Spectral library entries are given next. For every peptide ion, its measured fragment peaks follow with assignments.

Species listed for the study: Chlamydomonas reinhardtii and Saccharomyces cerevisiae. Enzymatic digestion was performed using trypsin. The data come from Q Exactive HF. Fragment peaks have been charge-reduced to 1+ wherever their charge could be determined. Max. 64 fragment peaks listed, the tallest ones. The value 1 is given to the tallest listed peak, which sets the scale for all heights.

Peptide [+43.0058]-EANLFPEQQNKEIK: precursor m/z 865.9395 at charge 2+
118.9988 = 0.019
120.0810 = 0.028 <F immonium>
129.1026 = 0.066 <y1-H2O>
130.0863 = 0.023 <y1-NH3>
134.9933 = 0.045
145.0613 = 0.039 <a1>
147.1128 = 0.068 <y1>
160.0433 = 0.027
173.0559 = 0.274 <b1>
173.1292 = 0.020
175.1196 = 0.030
176.0205 = 0.015
178.0533 = 0.132
186.0879 = 0.045 <int(AN)>
200.1406 = 0.029 <int(NL-CO)>
205.0351 = 0.019
210.0254 = 0.137
223.6568 = 0.016
223.6829 = 0.019
226.0828 = 0.018 <b2-H2O>
228.1349 = 0.027 <int(NL)>
244.0927 = 0.098 <b2>
260.1969 = 0.053 <y2>
297.1196 = 0.041
299.1726 = 0.055 <int(ANL)>
313.1123 = 0.023
315.1282 = 0.044
330.1416 = 0.034 <a3>
341.1082 = 0.026 <b3-NH3>
358.1355 = 0.586 <b3>
401.2158 = 0.031
426.1947 = 0.017
428.2160 = 0.015
443.2236 = 0.045 <a4>
454.1966 = 0.018 <b4-NH3>
471.2187 = 0.340 <b4>
483.2216 = 0.020 <int(PEQQ)>
485.2805 = 0.086
517.3342 = 0.020 <y4>
630.8325 = 0.022 <y10²⁺>
631.3669 = 0.031
632.3560 = 0.018
689.3715 = 0.028
725.3608 = 0.072 <int(PEQQNK)>
776.4011 = 0.050
803.3658 = 0.045
836.3969 = 0.043
837.3843 = 0.022
844.4534 = 0.018
847.4430 = 0.021
854.3991 = 0.092
870.4635 = 0.019 <y7-NH3>
872.4128 = 0.017
887.4937 = 0.055 <y7>
967.4816 = 0.126
1001.4713 = 0.016
1016.5358 = 0.018 <y8>
1046.5244 = 0.030
1095.5634 = 0.017
1096.5806 = 0.053
1097.5464 = 0.020
1113.5876 = 1.000 <y9>
1260.6617 = 0.125 <y10>
1373.7556 = 0.022
ID confidence: probable

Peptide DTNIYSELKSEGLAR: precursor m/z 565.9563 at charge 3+
120.0810 = 0.211
126.0555 = 0.056
129.0659 = 0.056
129.1024 = 0.468
130.0863 = 0.051
134.9931 = 0.097
136.0756 = 0.335 <Y immonium>
143.1179 = 0.052
144.0656 = 0.287
147.1130 = 0.143
155.1183 = 0.067
160.0432 = 0.059
171.0765 = 0.072
173.1290 = 0.092
175.1192 = 0.195 <y1>
178.0536 = 0.193
183.1136 = 0.093
185.1655 = 0.052
189.0875 = 0.380 <a2>
199.0715 = 0.184 <b2-H2O>
200.1396 = 0.470 <int(NI-CO)>
201.1233 = 0.096
210.0245 = 0.110
211.1082 = 0.057
215.1405 = 0.055
216.0985 = 0.083 <int(TN)>
217.0820 = 0.258 <b2>
223.8755 = 0.093
226.0831 = 0.049
228.1342 = 0.268 <int(NI)>
233.0925 = 0.070
235.1451 = 0.105
242.1508 = 0.067 <int(GLA)>
242.1865 = 0.055 <int(LK)>
243.1443 = 0.065
249.1597 = 0.075
267.1548 = 0.055
313.1129 = 0.157 <b3-H2O>
321.1318 = 0.082
331.1241 = 0.181 <b3>
362.1348 = 0.124 <int(YSE-H2O)>
380.1454 = 0.072 <int(YSE)>
380.7202 = 0.059 <y7²⁺>
401.7448 = 0.051
416.2630 = 0.183 <y4>
485.2817 = 0.104
492.7742 = 0.060 <y9-H2O²⁺>
493.2777 = 0.064 <y9-H2O²⁺ iso1>
632.3360 = 0.750 <y6>
662.3582 = 0.083
683.3756 = 0.109 <y12²⁺>
688.3759 = 0.074
707.3935 = 0.062
760.4309 = 0.537 <y7>
790.4149 = 0.134
802.4862 = 0.188
873.5157 = 0.363 <y8>
903.5126 = 0.223
1002.5544 = 0.118 <y9>
1089.5907 = 0.802 <y10>
1234.6466 = 0.107 <y11-H2O>
1252.6531 = 1.000 <y11>
1462.7441 = 0.100 <y13-NH3>
1479.7791 = 0.157 <y13>
ID confidence: confident

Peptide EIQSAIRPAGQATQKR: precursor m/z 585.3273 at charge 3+
129.0548 = 0.014
129.0660 = 0.053 <int(AG)>
129.1025 = 0.072
130.0869 = 0.021
134.9934 = 0.015
136.0759 = 0.015
147.1130 = 0.044
175.1193 = 0.126 <y1>
178.0535 = 0.070
185.1650 = 0.016
187.1445 = 0.080
197.1288 = 0.171
198.0881 = 0.020 <int(QS-H2O)>
201.1230 = 0.014
210.0256 = 0.038
214.1192 = 0.016
215.1393 = 0.305 <a2>
216.0982 = 0.017 <int(QS)>
225.1239 = 0.061 <b2-H2O>
242.1501 = 0.027 <int(IQ)>
243.1336 = 0.032 <b2>
327.1322 = 0.015
353.1818 = 0.070 <b3-H2O>
371.1914 = 0.016 <b3>
422.2052 = 0.043
428.2648 = 0.021 <int(SAIR)>
440.2155 = 0.018 <b4-H2O>
492.9385 = 0.018
493.2626 = 0.024
498.6149 = 0.092
505.2362 = 0.024
517.3068 = 0.031
521.2567 = 0.037
532.3203 = 0.043 <y4>
539.2939 = 0.022
541.3518 = 0.019
549.3237 = 0.035
592.2695 = 0.037
603.3594 = 0.036 <y5>
604.3337 = 0.075
634.3396 = 0.019
650.3737 = 0.038
683.3903 = 0.022 <y13-H2O²⁺>
717.4033 = 0.015
729.4501 = 0.028
730.4216 = 0.019
747.4175 = 0.040 <y14-H2O²⁺>
763.4582 = 0.033
788.4354 = 0.016 <y7>
803.3945 = 0.039
818.4599 = 0.022
956.5277 = 0.125 <y9>
1112.6277 = 0.111 <y10>
1209.6639 = 0.024
1225.7129 = 0.228 <y11>
1279.7159 = 0.016 <y12-NH3>
1296.7496 = 0.277 <y12>
1337.7319 = 0.024
1366.7606 = 0.081 <y13-NH3>
1383.7817 = 1.000 <y13>
1476.7970 = 0.048
1494.8190 = 0.527 <y14-NH3>
1511.8402 = 0.789 <y14>
1527.7599 = 0.029
ID confidence: confident

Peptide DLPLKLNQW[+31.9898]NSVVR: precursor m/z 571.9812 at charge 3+
120.0810 = 0.140
129.1024 = 0.360
130.0862 = 0.042
134.9933 = 0.033
136.0755 = 0.063
141.1023 = 0.053
146.0606 = 0.028
147.1126 = 0.065
156.1028 = 0.050
157.1342 = 0.025
169.0979 = 0.028
171.1134 = 0.027
173.1290 = 0.042
174.0554 = 0.056
175.1193 = 0.194 <y1>
183.1134 = 0.082
183.1495 = 0.216 <int(LP-CO)>
185.1657 = 0.033
187.1444 = 0.025
199.1804 = 0.087
201.1236 = 1.000 <a2>
211.1445 = 0.093 <int(LP)>
213.1598 = 0.026
215.1394 = 0.028
216.0988 = 0.046
216.1235 = 0.061
227.1025 = 0.035
227.1758 = 0.027
228.1346 = 0.030 <int(LN)>
229.1183 = 0.145 <b2>
240.1343 = 0.032
242.1859 = 0.068 <int(LK)>
274.1885 = 0.073 <y2>
286.1381 = 0.047
303.1210 = 0.033
326.1732 = 0.046 <b3>
339.2383 = 0.057 <int(PLK)>
343.2080 = 0.074
373.2556 = 0.056 <y3>
418.2360 = 0.029
434.3075 = 0.030
452.3240 = 0.070 <int(LPLK)>
456.2903 = 0.036
460.2870 = 0.165 <y4>
490.2710 = 0.068
557.3044 = 0.033 <y5-NH3>
569.3748 = 0.025
574.3295 = 0.208 <y5>
683.4211 = 0.036
686.8772 = 0.041
687.4058 = 0.042
754.4580 = 0.031
775.3685 = 0.059 <y6-NH3>
792.4000 = 0.135 <y6>
920.4449 = 0.058
921.4675 = 0.028
1017.4732 = 0.036 <y8-NH3>
1034.4998 = 0.322 <y8>
1147.5825 = 0.356 <y9>
1258.6581 = 0.071 <y10-NH3>
1275.6825 = 0.399 <y10>
1388.7653 = 0.270 <y11>
1468.7860 = 0.063 <y12-NH3>
1485.8165 = 0.637 <y12>
ID confidence: probable